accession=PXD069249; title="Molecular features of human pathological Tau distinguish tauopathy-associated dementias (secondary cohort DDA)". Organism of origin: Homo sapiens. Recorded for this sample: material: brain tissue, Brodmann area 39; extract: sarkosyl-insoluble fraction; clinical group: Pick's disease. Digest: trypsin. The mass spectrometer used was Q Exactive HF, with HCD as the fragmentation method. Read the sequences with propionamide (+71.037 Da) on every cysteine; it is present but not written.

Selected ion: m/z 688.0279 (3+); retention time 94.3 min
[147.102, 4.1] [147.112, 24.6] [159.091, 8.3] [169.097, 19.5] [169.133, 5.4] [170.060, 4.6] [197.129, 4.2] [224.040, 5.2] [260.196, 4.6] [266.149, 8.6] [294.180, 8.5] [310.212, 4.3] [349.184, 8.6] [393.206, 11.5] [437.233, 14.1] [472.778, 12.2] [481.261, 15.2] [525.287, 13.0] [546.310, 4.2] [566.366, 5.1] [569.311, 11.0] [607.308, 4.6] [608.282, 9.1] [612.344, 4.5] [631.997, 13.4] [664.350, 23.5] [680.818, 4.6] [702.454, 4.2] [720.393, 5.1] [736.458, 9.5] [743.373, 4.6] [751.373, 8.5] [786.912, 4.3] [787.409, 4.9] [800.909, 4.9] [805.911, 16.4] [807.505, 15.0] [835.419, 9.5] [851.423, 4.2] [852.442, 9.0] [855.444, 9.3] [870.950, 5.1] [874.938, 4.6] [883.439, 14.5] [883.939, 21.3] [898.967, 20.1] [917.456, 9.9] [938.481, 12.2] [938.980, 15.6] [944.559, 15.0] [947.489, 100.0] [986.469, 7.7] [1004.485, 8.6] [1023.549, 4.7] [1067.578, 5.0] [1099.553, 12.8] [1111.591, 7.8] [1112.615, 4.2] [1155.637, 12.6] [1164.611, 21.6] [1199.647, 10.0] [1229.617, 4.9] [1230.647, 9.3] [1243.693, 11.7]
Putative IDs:
1) APPSVFAEVPQAQPVLVFK with a calcium ion in place of two protons (+37.947 Da); the site is not settled: tentative
Marked peaks: y1+ 147.11; b2+ 169.10; y3++ 197.13; b3+ 266.15; y2+ 294.18; PVL internal 310.21; y17+++ 632.00; y18+++ 664.35; y6+ 702.45; y14++ 805.91; y15++ 855.44; y16++ 898.97; y17-H2O++ 938.48; y17-NH3++ 938.98; y17++ 947.49